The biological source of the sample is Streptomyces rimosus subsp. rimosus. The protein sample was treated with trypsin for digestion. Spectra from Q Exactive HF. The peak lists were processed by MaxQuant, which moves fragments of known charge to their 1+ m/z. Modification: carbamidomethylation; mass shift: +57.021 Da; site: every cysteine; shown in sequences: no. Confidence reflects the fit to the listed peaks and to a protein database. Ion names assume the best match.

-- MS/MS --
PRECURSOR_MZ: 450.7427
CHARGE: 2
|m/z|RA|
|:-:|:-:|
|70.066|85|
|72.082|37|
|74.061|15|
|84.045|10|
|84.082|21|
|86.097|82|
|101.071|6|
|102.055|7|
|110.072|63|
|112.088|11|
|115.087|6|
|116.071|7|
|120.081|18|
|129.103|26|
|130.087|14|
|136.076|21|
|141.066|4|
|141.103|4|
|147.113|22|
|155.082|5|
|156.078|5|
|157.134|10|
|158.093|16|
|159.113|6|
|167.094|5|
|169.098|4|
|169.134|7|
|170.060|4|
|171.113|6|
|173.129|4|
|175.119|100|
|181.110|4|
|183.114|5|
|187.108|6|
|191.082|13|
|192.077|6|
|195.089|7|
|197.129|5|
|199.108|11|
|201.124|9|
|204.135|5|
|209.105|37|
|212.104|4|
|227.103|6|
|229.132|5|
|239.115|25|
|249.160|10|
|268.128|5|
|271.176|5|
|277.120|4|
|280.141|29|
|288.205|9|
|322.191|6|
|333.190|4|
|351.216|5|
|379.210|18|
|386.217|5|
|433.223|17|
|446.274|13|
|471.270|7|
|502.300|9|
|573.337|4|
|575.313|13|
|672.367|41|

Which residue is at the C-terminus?
R, arginine.

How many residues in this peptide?
It contains 8 residues.

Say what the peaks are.
mz,ion
175.119,y1 +R
288.205,y2 +L
502.300,y4 +DV
573.337,y5 +A
227.103,b2 +EP
158.093,y1-17
271.176,y2-17
102.055,a1
199.108,a2
70.066,imm. P
72.082,imm. V
74.061,imm. T
84.045,imm. E-18
86.097,imm. L/I
112.088,imm. R-17

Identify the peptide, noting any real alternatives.
EPTADVLR
P(correct): 90%
Probably co-isolated: LDPELSAR (2+, m/z 450.74): y3 333.190, y4 446.274, y5 575.313, y6 672.367